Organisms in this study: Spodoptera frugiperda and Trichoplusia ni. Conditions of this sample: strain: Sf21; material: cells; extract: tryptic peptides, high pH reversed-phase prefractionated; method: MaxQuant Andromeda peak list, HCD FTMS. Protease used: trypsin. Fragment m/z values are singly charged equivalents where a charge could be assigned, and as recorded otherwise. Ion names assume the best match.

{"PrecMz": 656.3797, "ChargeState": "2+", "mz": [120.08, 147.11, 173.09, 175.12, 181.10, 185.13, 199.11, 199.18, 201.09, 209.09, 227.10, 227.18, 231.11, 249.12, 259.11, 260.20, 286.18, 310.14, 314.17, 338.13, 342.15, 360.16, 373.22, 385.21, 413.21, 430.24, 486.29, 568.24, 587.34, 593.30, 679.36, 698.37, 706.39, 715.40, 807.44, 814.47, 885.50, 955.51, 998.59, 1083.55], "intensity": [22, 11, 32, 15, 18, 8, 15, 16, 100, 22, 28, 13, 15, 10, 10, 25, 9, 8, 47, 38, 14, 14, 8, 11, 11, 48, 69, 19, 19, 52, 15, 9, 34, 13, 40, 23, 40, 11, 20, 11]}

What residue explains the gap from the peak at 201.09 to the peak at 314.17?
It works out to 113.08, which fits leucine or isoleucine (L/I) (residue mass 113.08).

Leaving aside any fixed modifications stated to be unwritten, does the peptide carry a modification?
No, none.

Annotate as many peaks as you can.
y1 = 147.11, y2 = 260.20, y4 = 486.29, y5 = 587.34, y6 = 715.40, y7 = 814.47, y8 = 885.50, y9 = 998.59, b2 = 201.09, b3 = 314.17, y6-NH3 = 698.37, a2 = 173.09, a3 = 286.18, int TP-H2O = 181.10, int LA = 185.13, int TP = 199.11, int IL-CO = 199.18, int PE-H2O = 209.09, int PE = 227.10, int IL = 227.18

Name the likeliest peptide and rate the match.
AEILAVQTPEIK (confidence 99%)

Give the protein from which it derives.
Huntingtin-interacting protein 1 isoform X1 (LOC118281794, A0A9R0E208, Spodoptera frugiperda), residues 406 to 417 (shared; other genes: 1).

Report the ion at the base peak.
The peak at m/z 201.09 is b2: the first 2 residues (AE), charge 1+.

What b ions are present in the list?
b2 and b3.